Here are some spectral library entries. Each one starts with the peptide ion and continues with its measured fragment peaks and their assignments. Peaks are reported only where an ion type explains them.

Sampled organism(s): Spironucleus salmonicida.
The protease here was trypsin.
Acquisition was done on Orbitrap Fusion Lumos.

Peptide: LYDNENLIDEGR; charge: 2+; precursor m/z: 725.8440
peak 136.075 575 imm Y
peak 175.118 56 y1
peak 232.139 254 y2
peak 249.159 731 a2
peak 277.153 271 b2
peak 343.171 109 y3-H2O
peak 361.181 419 y3
peak 392.180 69 b3
peak 476.208 659 y4
peak 589.293 688 y5
peak 702.374 311 y6
peak 799.395 79 y7-NH3
peak 816.422 688 y7
peak 945.463 254 y8
peak 1059.505 415 y9
peak 1174.525 1000 y10
peak 1337.590 216 y11
ID confidence: 99%

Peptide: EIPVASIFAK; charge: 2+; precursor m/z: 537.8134
peak 129.102 20 y1-H2O
peak 147.112 59 y1
peak 169.133 393 internal-PV-CO
peak 197.128 272 internal-PV
peak 215.138 512 a2
peak 218.149 74 y2
peak 225.122 21 b2-H2O
peak 243.133 64 b2
peak 254.148 39 internal-ASI-H2O
peak 268.164 97 internal-PVA
peak 272.159 33 internal-ASI
peak 348.190 18 y3-NH3
peak 355.195 101 internal-PVAS
peak 365.217 166 y3
peak 416.748 660 y8²⁺
peak 419.226 72 internal-ASIF
peak 468.279 65 internal-PVASI
peak 478.300 51 y4
peak 565.332 185 y5
peak 615.345 60 internal-PVASIF
peak 636.368 1000 y6
peak 735.437 428 y7
peak 814.479 19 y8-H2O
peak 832.488 718 y8
ID confidence: 99%